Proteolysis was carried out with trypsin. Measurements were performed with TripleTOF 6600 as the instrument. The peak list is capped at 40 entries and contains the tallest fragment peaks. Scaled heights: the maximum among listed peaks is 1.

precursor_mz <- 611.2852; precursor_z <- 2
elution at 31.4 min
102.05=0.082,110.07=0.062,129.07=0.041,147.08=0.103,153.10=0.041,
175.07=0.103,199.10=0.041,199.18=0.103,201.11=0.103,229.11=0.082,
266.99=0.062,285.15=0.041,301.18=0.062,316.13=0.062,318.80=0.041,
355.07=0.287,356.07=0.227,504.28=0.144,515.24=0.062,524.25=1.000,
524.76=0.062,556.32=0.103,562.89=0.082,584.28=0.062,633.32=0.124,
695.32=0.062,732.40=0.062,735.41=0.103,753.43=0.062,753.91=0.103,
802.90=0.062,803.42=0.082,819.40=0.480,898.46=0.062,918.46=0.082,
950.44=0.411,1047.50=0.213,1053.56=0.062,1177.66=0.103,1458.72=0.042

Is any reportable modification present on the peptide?
No, none to report.

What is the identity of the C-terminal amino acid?
R, arginine.

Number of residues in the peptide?
The peptide has 10 residues.

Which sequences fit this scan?
SSPMWETLDR (secure, 99%)

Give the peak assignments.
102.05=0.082 imm. E,110.07=0.062 n/a,129.07=0.041 n/a,147.08=0.103 a2,153.10=0.041 n/a,
175.07=0.103 b2,199.10=0.041 n/a,199.18=0.103 n/a,201.11=0.103 n/a,229.11=0.082 n/a,
266.99=0.062 n/a,285.15=0.041 n/a,301.18=0.062 n/a,316.13=0.062 int WE,318.80=0.041 n/a,
355.07=0.287 n/a,356.07=0.227 n/a,504.28=0.144 n/a,515.24=0.062 y8-H2O++,524.25=1.000 y8++,
524.76=0.062 n/a,556.32=0.103 n/a,562.89=0.082 n/a,584.28=0.062 n/a,633.32=0.124 y5,
695.32=0.062 n/a,732.40=0.062 n/a,735.41=0.103 n/a,753.43=0.062 n/a,753.91=0.103 n/a,
802.90=0.062 n/a,803.42=0.082 n/a,819.40=0.480 y6,898.46=0.062 n/a,918.46=0.082 n/a,
950.44=0.411 y7,1047.50=0.213 y8,1053.56=0.062 n/a,1177.66=0.103 n/a,1458.72=0.042 n/a

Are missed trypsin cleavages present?
No missed cleavages.